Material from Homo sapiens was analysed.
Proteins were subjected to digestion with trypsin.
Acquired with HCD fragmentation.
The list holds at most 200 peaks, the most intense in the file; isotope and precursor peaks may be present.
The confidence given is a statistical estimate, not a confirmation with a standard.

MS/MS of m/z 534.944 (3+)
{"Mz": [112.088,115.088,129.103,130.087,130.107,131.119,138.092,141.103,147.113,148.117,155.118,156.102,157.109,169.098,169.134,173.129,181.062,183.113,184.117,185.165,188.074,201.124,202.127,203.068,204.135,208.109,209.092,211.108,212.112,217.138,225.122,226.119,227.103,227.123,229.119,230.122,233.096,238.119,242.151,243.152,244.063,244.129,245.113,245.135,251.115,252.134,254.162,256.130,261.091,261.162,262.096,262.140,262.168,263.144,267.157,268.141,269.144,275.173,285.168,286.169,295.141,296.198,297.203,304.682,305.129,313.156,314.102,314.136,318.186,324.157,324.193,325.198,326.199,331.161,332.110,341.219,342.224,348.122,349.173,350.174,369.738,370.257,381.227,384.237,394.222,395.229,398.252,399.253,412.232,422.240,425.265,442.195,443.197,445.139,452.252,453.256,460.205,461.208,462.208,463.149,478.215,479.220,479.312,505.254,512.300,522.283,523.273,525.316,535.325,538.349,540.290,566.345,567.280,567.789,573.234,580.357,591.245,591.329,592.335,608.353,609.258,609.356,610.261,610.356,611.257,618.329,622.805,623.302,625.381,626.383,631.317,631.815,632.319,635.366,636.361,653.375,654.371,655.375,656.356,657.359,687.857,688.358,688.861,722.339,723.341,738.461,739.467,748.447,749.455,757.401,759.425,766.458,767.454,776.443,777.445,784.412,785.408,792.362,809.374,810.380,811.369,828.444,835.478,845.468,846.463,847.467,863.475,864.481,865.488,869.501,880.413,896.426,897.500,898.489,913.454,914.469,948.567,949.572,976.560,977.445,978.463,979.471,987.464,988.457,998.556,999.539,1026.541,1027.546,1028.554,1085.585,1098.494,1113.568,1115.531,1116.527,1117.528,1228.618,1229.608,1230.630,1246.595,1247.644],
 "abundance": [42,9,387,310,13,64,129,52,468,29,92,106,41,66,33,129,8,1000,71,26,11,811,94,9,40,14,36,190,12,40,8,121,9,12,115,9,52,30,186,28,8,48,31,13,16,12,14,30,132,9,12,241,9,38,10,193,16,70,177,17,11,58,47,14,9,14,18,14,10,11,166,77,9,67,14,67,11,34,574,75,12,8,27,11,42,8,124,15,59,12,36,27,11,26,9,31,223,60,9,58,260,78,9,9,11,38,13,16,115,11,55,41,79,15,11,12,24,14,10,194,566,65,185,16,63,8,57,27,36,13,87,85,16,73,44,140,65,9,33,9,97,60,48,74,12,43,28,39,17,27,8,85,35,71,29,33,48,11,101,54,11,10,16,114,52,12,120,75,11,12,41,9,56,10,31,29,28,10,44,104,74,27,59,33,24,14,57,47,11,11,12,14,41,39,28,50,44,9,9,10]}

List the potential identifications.
1. EVLQRPASIMESDK - 99%

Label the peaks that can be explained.
112.09	imm. R-NH3
129.10	y1-H2O
130.09	y1-NH3
130.11	y1-H2O isotope
141.10	internal PA-CO
147.11	y1
148.12	y1 isotope
169.10	internal PA
201.12	a2
202.13	a2 isotope
203.07	internal SD
211.11	b2-H2O
212.11	b2-H2O isotope
217.14	internal IM-CO
229.12	b2
230.12	b2 isotope
233.10	internal ME-CO
238.12	internal PAS-H2O
242.15	internal LQ
243.15	internal LQ isotope
244.13	y2-H2O
245.11	y2-NH3
245.14	internal IM
254.16	internal RP
256.13	internal PAS
261.09	internal ME
262.10	internal ME isotope
262.14	y2
263.14	y2 isotope
285.17	internal QR
286.17	internal QR isotope
304.68	b5-H2O(2+)
305.13	y5(2+)
314.10	internal ESD-H2O
324.19	b3-H2O
325.20	internal RPA
326.20	internal RPA isotope
331.16	y3-H2O
332.11	internal ESD
341.22	internal VLQ
342.22	internal VLQ isotope
348.12	internal MES
349.17	y3
350.17	y3 isotope
398.25	internal LQR
399.25	internal LQR isotope
412.23	internal RPAS
452.25	b4-H2O
453.26	internal QRPA
460.21	y4-H2O
461.21	internal SIME
462.21	internal SIME isotope
463.15	internal MESD
478.22	y4
479.22	y4 isotope
591.25	y5-H2O
608.35	b5-H2O
609.26	y5
609.36	b5-H2O isotope
610.26	y5 isotope
610.36	b5-H2O 2nd isotope
622.81	y11-NH3(2+)
623.30	y11-NH3(2+) isotope
631.32	y11(2+)
631.82	y11(2+) isotope
632.32	y11(2+) 2nd isotope
687.86	y12(2+)
688.36	y12(2+) isotope
688.86	y12(2+) 2nd isotope
722.34	y6
723.34	y6 isotope
776.44	b7-H2O
777.45	b7-H2O isotope
809.37	y7
810.38	y7 isotope
863.48	b8-H2O
864.48	b8-H2O isotope
865.49	b8-H2O 2nd isotope
880.41	y8
976.56	b9-H2O

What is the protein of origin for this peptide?
Parathyroid hormone/parathyroid hormone-related peptide receptor (PTH1R, Q03431), residues 54 to 67.

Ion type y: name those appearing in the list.
y1, y2, y3, y4, y5, y6, y7, y8, y11 and y12.